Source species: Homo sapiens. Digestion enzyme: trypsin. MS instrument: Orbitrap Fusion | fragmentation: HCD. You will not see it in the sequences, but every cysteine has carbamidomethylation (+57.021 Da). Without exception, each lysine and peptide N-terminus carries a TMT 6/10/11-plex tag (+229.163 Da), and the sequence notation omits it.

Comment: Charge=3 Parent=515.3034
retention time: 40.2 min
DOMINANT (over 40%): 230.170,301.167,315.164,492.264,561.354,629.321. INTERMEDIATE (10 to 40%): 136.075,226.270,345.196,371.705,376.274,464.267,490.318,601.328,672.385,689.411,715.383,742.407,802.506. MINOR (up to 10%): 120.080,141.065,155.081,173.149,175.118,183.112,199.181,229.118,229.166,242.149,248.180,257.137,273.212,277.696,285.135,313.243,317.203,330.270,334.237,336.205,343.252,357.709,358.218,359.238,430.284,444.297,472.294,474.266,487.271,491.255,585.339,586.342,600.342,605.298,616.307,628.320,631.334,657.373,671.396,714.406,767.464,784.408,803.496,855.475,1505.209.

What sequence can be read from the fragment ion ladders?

The precursor at m/z 515.3034, charge 3+, has a neutral mass of 1542.888 Da.

y ions in order from the C-terminus, measured from water plus a proton (19.018):
y1 376.274: +357.256 = K(+229.16)
y2 490.318: +114.044 = N
y3 561.354: +71.036 = A
y4 689.411: +128.057 = Q
Remainder from the last y ion to MH+: 854.48 = a stretch that the mass alone does not identify

b fragments, read from the N-terminus, starting with one proton (1.007):
b1 345.196: +344.189 = D with the terminal +229.16
b2 492.264: +147.068 = F
b3 629.321: +137.057 = H
b4 742.407: +113.086 = L/I

The complement of y 689.411 lies 113.08 from b 742.407: L/I

Record: peptide DFHLIQANK, matched; mass 1542.892 Da, calculated. Telling L from I takes more than these masses.

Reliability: high
Identified fragments: 120.080 [imm. F], 230.170 [intact tag], 242.149 [int(IQ)], 257.137 [int(FH-28)], 285.135 [int(FH)], 315.164 [b3^2+], 317.203 [a1], 345.196 [b1], 371.705 [b4^2+], 376.274 [y1], 464.267 [a2], 490.318 [y2], 492.264 [b2], 561.354 [y3], 601.328 [a3], 629.321 [b3], 672.385 [y4-17], 689.411 [y4], 714.406 [a4], 742.407 [b4]